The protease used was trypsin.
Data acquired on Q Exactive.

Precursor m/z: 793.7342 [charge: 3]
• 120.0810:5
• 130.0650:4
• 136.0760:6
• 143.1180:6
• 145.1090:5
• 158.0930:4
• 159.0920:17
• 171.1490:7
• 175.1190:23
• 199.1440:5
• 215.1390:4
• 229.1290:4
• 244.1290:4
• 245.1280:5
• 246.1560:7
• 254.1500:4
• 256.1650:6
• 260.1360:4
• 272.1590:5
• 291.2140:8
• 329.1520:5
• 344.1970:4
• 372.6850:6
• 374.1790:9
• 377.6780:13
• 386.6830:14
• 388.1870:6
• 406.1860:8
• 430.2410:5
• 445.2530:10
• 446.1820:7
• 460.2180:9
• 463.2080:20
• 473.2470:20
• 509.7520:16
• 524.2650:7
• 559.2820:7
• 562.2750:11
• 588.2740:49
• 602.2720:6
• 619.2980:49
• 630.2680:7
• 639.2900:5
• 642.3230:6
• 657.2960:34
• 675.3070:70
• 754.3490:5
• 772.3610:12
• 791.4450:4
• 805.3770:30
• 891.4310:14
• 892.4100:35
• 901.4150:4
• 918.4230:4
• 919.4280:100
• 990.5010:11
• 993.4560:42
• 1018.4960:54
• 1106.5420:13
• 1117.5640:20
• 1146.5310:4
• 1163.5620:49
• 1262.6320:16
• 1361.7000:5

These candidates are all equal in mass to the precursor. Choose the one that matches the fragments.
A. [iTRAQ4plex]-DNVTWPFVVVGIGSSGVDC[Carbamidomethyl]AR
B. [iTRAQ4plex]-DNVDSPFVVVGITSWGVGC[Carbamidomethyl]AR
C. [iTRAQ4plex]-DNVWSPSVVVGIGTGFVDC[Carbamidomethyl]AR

B
Ion matches (b and y): 6 for A, 22 for B and 7 for C.

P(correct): 99%
Fragment ions:
120.0810  Imm-F
145.1090  cleaved tag
158.0930  y1-NH3
159.0920  Imm-W
171.1490  internal VV-CO
175.1190  y1
199.1440  internal VV
215.1390  internal IT
229.1290  y2-NH3
245.1280  internal PF
246.1560  y2
254.1500  internal GIT-H2O
256.1650  internal VVG
260.1360  b1
272.1590  internal GIT
344.1970  internal PFV
374.1790  b2
406.1860  y3
445.2530  a3
446.1820  y4-NH3
463.2080  y4
473.2470  b3
562.2750  y5
588.2740  b4
602.2720  y6-NH3
619.2980  y6
657.2960  b5-H2O
675.3070  b5
754.3490  b6-H2O
772.3610  b6
805.3770  y7
891.4310  a7
892.4100  y8
901.4150  b7-H2O
919.4280  b7
990.5010  a8
993.4560  y9
1018.4960  b8
1106.5420  y10
1117.5640  b9
1146.5310  y11-NH3
1163.5620  y11
1262.6320  y12
1361.7000  y13